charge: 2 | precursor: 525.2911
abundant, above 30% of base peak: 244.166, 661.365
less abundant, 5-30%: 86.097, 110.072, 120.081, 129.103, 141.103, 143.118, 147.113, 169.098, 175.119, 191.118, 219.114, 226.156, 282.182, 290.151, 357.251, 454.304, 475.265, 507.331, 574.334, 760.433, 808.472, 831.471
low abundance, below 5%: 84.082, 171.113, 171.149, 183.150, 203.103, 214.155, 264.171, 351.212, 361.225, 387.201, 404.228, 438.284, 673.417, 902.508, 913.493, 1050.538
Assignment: FAAVSVATQR - 99%
Molecular formula: C46H76N14O14
Share of listed intensity explained: 45%
Bond coverage: 8 of 9
Protein: NB-ARC domain protein (SRIMR7_12925, A0ABY3YYC4)
Position in protein: 101-110
Observed mass: 1048.568 Da
Annotation: 120.081 imm. F, 143.118 int(AV-CO), 171.113 int(AV), 175.119 y1, 191.118 a2, 219.114 b2, 290.151 b3, 387.201 y3-NH3, 404.228 y3, 475.265 y4, 574.334 y5, 661.365 y6, 760.433 y7, 831.471 y8, 902.508 y9

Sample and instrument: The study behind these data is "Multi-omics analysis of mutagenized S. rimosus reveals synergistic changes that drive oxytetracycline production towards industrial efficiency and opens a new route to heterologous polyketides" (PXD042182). Species: Streptomyces rimosus subsp. rimosus. Sample conditions: material: cells. Peptides were generated by digestion with trypsin. Instrument | Q Exactive HF. Fragment m/z values are singly charged equivalents where a charge could be assigned, and as recorded otherwise.